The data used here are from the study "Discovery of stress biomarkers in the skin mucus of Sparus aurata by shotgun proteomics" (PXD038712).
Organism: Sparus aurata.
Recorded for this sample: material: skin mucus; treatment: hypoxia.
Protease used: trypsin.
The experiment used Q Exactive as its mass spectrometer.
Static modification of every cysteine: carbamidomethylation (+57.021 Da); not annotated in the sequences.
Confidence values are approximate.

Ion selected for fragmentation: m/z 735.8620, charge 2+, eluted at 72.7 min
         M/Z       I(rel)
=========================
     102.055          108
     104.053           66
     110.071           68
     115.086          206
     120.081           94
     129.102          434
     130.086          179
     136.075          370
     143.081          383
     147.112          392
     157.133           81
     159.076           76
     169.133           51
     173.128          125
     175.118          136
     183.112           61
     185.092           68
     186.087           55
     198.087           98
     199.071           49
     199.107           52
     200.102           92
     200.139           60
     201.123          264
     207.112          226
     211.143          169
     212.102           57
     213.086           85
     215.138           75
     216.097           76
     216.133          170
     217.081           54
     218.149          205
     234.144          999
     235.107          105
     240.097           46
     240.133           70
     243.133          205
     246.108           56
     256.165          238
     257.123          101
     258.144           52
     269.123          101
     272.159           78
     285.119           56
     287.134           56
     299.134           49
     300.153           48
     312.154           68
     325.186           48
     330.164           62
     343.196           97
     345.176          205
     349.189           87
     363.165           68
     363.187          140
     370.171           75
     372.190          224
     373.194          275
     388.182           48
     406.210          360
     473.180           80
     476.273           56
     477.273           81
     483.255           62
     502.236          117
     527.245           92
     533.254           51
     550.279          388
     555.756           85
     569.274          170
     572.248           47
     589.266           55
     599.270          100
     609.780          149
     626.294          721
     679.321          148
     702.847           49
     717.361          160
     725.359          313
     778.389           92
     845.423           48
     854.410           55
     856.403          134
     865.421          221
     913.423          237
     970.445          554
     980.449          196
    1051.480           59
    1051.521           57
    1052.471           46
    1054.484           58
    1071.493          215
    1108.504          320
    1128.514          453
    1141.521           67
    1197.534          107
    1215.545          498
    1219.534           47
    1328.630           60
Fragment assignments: y1 +K = 147.112, y2 +A = 218.149, y3 +M = 349.189, y4 +G = 406.210, y5 +Y = 569.274, y6 +G = 626.294, y7 +V = 725.359, y8 +M = 856.403, y9 +G = 913.423, y10 +G = 970.445, y11 +T = 1071.493, y12 +G = 1128.514, y13 +S = 1215.545, y14 +L = 1328.630, b2 +AA = 143.081, b3 +L = 256.165, b4 +S = 343.196, b10 = 845.423, y1-H2O = 129.102, y1-NH3 = 130.086, y2-H2O = 200.139, y2-NH3 = 201.123, y11-H2O^2 = 527.245, y12-H2O^2 = 555.756, y13-H2O = 1197.534, y13-H2O^2 = 599.270, b4-H2O = 325.186, b6-H2O = 483.255, a2 = 115.086, int GT = 159.076, int GTG-H2O = 198.087, int GTG = 216.097, int LSG-H2O = 240.133, int SGT = 246.108, int LSG = 258.144, int ALS = 272.159, immonium M = 104.053, immonium Y = 136.075
Suggested sequence: AALSGTGGMVGYGMAK, highly likely, 90%
Calculated monoisotopic mass: 1469.7007 Da; Error: +6.0 ppm; Matched intensity: 51%; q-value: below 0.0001; Protein match: Dihydropteridine reductase (QDPR, A0A671W1N9); Residues: 151-166; Species: Sparus aurata; Neutral mass: 1469.709 Da